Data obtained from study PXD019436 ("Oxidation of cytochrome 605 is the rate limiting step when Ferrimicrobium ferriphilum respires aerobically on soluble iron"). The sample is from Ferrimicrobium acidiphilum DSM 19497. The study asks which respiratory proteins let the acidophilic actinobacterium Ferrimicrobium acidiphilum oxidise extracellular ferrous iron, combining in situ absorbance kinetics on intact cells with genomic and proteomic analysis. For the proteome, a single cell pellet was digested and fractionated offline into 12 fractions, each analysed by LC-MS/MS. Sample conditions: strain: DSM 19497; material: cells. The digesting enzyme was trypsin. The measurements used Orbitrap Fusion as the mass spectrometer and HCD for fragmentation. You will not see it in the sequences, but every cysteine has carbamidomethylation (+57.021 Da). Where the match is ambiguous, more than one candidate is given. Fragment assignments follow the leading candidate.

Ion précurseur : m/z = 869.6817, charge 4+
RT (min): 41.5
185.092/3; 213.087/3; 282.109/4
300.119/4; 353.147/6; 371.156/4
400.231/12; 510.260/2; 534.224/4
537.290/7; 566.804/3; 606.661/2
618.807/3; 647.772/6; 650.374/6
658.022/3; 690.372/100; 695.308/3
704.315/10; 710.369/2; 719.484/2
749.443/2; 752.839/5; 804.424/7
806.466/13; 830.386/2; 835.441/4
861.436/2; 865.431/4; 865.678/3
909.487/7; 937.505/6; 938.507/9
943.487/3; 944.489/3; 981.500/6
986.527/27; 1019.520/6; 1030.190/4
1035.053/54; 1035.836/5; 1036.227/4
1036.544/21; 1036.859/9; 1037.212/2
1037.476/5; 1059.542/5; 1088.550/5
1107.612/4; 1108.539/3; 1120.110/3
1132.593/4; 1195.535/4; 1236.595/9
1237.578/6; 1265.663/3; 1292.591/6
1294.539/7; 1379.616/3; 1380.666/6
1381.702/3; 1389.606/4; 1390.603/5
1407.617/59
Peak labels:
185.09  a(2)
213.09  b(2)
282.11  b(3)-H2O
300.12  b(3)
353.15  b(4)-H2O
371.16  b(4)
400.23  y(3)
534.22  b(5)
537.29  y(4)
606.66  y(18)^3
647.77  b(12)^2
650.37  y(5)
658.02  y(20)^3
690.37  y(21)^3
695.31  b(13)-H2O^2
704.32  b(13)^2
749.44  y(6)
752.84  b(14)^2
804.42  y(16)^2
806.47  y(7)
865.43  precursor-NH3^4
865.68  precursor-NH3^4 M+1
909.49  y(18)^2
937.51  y(8)
943.49  y(28)^3
981.50  y(29)^3
986.53  y(20)^2
1035.05  y(21)^2
1059.54  y(31)^3
1088.55  y(32)^3
1107.61  y(10)
1120.11  y(23)^2
1294.54  b(12)
1389.61  b(13)-H2O
1390.60  b(13)-NH3
1407.62  b(13)
Top candidate: DPSAYNTYSHTGLPPGPIGAVDSAGLMGVLHPQR
Posterior probability: 99%
Other possibilities: none
Modified residues: none; Molecular formula: C153H235N43O48S; Precursor mass error: -0.4 ppm; Observed mass: 3474.698 Da; Residues the ladder does not order: D1-P2, T7-T11, P15-G16, P17-I18, G19-A24, G25-L26, P32-R34